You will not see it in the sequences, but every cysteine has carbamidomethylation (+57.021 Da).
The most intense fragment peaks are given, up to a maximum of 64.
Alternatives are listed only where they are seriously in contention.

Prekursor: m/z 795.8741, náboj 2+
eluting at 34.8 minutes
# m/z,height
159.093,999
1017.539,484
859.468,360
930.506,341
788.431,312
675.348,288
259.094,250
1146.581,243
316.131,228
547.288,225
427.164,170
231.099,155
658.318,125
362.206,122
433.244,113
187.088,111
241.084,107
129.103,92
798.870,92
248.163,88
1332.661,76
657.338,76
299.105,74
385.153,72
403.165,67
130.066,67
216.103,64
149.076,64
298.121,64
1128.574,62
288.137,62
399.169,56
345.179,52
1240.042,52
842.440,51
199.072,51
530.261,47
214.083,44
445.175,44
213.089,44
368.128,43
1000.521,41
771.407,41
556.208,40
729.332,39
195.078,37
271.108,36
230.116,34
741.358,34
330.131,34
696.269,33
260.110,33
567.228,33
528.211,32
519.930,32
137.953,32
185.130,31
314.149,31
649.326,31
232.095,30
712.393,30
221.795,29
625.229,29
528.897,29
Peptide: EEWESAALQNANTK
Conf.: very strong, 99%
Runners-up: n/a
Mods: none
Formula: C67H103N19O26
Monoisotopic mass: 1589.7322 Da
Precursor error: +0.9 ppm
Intensity explained: 81%
Cleavages seen: 11 of 13
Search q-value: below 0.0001
Residues the ladder does not order: T13-K14
Fragment assignments:
mz,ion
159.093,imm. W
1017.539,y10
859.468,y8
930.506,y9
788.431,y7
675.348,y6
259.094,b2
1146.581,y11
316.131,internal EW
547.288,y5
427.164,b3-H2O
231.099,a2
658.318,y6-NH3
362.206,y3
433.244,y4
241.084,b2-H2O
129.103,y1-H2O
248.163,y2
1332.661,y12
657.338,y6-H2O
385.153,internal WES-H2O
403.165,internal WES
298.121,internal EW-H2O
1128.574,y11-H2O
288.137,internal EW-CO
345.179,y3-NH3
842.440,y8-NH3
530.261,y5-NH3
445.175,b3
1000.521,y10-NH3
771.407,y7-NH3
556.208,b4-H2O
230.116,internal SAA
185.130,internal AL
314.149,internal QNA

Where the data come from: Proteolysis: trypsin. Spectra were recorded on Orbitrap Exploris 480 using HCD fragmentation.